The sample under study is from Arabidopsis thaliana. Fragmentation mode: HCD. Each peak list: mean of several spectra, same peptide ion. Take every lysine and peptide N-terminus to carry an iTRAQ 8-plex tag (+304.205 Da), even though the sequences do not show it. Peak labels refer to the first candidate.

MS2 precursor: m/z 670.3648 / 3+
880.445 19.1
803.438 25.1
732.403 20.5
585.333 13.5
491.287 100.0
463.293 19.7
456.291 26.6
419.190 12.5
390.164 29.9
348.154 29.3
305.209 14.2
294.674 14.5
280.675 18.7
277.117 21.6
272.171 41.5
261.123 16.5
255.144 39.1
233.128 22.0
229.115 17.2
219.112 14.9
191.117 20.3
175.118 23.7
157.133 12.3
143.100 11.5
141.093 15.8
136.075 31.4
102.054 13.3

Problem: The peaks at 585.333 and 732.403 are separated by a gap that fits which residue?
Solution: Spacing 147.070 -> phenylalanine (F), residue mass 147.068.

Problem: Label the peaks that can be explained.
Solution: 175.118 = y1 | 272.171 = y2 | 456.291 = y4 | 585.333 = y5 | 732.403 = y6 | 803.438 = y7 | 491.287 = b1 | 880.445 = b4 | 255.144 = y2-NH3 | 463.293 = a1 | 191.117 = int(AF-CO) | 219.112 = int(AF) | 233.128 = int(PY-CO) | 261.123 = int(PY) | 277.117 = int(FE) | 348.154 = int(AFE) | 390.164 = int(PYE) | 419.190 = int(AFEA) | 102.054 = immonium E | 136.075 = immonium Y | 305.209 = intact tag

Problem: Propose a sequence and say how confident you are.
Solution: WPYEAAAIAFEAIPR
Match probability: 99%
Runners-up: n/a

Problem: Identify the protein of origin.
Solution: T-complex protein 1 subunit gamma (CCT3, Q84WV1), residues 435 to 449.